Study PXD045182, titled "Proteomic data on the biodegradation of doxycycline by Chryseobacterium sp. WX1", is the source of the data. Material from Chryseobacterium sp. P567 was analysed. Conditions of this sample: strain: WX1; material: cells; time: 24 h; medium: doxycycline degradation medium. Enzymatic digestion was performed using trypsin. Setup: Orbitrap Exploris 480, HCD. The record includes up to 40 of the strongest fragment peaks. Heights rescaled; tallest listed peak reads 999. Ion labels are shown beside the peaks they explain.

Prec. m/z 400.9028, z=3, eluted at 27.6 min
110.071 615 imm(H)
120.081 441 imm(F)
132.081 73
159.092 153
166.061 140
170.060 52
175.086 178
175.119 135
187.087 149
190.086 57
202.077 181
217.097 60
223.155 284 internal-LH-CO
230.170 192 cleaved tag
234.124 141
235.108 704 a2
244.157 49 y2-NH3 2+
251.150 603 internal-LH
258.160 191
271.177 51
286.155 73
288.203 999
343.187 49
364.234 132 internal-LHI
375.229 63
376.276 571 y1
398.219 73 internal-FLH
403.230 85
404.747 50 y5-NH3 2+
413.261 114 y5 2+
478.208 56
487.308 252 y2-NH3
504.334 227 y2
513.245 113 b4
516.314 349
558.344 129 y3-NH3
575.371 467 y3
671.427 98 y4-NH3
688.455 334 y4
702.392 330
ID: DFLHIAQK[+229.1629]
Confidence: 0.99
Next best: none in contention
Modified residues: a TMT 6/10/11-plex tag on K8
Error: +0.0 ppm
Bond coverage: 5 of 7
Stretches of unproven order: D1-L3